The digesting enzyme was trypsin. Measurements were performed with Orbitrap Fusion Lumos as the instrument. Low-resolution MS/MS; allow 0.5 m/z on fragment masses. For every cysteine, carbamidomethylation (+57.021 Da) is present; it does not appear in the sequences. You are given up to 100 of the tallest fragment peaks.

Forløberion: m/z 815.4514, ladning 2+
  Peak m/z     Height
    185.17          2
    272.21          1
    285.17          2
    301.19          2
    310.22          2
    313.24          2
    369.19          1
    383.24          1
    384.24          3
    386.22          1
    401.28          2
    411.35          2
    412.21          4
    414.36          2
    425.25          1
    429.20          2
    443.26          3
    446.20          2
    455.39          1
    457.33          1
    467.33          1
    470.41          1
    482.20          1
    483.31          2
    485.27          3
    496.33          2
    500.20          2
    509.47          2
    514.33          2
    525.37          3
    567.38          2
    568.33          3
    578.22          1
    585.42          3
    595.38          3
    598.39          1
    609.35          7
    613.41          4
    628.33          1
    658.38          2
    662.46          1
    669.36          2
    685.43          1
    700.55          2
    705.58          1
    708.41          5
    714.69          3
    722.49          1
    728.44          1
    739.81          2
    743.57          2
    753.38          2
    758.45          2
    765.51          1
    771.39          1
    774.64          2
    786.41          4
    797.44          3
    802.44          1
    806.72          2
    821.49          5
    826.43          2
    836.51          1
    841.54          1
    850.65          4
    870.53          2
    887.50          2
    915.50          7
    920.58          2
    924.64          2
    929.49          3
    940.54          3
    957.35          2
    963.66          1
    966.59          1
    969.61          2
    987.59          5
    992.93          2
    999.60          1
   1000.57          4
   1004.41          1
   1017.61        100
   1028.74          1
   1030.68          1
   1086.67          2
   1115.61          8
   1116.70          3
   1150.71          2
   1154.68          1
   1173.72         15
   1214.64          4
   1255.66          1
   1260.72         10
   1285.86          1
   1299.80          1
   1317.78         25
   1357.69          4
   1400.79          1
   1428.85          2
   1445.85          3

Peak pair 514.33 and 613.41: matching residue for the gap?
Here the gap is 99.08, a match for valine (V) with its residue mass of 99.07.

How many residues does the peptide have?
It contains 16 residues.

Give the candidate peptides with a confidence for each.
LAQGSGVPVLVYSSPR - 99%

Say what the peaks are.
446.20 -> y4+, 609.35 -> y5+, 708.41 -> y6+, 821.49 -> y7+, 920.58 -> y8+, 1017.61 -> y9+, 1173.72 -> y11+, 1260.72 -> y12+, 1317.78 -> y13+, 1445.85 -> y14+, 313.24 -> b3+, 514.33 -> b6+, 613.41 -> b7+, 1000.57 -> y9-NH3+, 1428.85 -> y14-NH3+, 496.33 -> b6-H2O+, 595.38 -> b7-H2O+, 585.42 -> a7+